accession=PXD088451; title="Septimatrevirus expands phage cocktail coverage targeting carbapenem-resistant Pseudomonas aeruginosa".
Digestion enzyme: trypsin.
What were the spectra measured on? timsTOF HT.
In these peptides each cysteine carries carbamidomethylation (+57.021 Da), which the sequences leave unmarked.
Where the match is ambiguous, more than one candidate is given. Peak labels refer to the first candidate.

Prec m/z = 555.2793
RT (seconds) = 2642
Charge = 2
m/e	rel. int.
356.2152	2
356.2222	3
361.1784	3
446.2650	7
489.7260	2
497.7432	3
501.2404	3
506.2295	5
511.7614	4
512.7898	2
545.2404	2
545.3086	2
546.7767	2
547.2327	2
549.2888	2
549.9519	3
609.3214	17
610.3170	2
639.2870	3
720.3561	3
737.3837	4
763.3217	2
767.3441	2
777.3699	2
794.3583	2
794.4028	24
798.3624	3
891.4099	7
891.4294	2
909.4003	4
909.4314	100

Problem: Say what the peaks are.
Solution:
| m/z | ion |
|---|---|
| 446.27 | y4 |
| 609.32 | y5 +Y |
| 737.38 | y6 +Q |
| 794.40 | y7 +G |
| 909.43 | y8 +D |
| 511.76 | y9²⁺ +L |
| 720.36 | y6-NH3 |
| 777.37 | y7-NH3 |
| 891.43 | y8-H2O |

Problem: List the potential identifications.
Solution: SLDGQYGLEK [0.99]

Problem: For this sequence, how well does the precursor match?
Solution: The m/z calculates to 555.2773, so the error is +3.6 ppm.

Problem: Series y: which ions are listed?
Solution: y4, y5, y6, y7, y8 and y9.

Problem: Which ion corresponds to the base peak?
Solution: mz=909.4314; ion=y8; description=the last 8 residues (DGQYGLEK), charge 1+